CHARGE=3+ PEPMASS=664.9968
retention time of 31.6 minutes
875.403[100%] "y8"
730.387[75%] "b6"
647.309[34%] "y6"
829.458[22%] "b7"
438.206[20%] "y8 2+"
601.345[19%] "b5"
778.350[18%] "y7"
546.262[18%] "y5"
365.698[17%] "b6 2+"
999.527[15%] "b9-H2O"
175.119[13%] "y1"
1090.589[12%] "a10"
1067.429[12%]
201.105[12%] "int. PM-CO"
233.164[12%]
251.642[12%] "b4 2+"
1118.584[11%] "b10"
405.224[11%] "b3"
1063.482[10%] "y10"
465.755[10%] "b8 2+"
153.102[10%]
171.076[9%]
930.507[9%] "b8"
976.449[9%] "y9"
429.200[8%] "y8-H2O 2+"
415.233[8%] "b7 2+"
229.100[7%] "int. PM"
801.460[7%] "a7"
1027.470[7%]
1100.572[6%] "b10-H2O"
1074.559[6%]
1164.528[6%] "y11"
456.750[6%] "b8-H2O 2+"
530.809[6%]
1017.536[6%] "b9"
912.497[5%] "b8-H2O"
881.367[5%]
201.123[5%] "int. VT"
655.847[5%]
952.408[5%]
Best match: RTFPVEVTSTPMTGANER (prob. 0.99)
Modifications: none
Chemical formula: C84H137N25O29S
Theoretical neutral mass: 1991.9735 Da
Mass error: -2.5 ppm
Matched intensity: 87%
Backbone bonds with an ion: 12 of 17
Protein's organism: Myxococcus xanthus
Neutral mass: 1991.969 Da
Order taken from the database: R1-F3, G14-E17

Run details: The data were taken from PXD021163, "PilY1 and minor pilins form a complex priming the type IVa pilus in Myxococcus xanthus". organism=Myxococcus xanthus DK 1622. Sample details: strain: DK1622 derivative. Proteolysis was carried out with trypsin. The spectra were recorded on Q Exactive.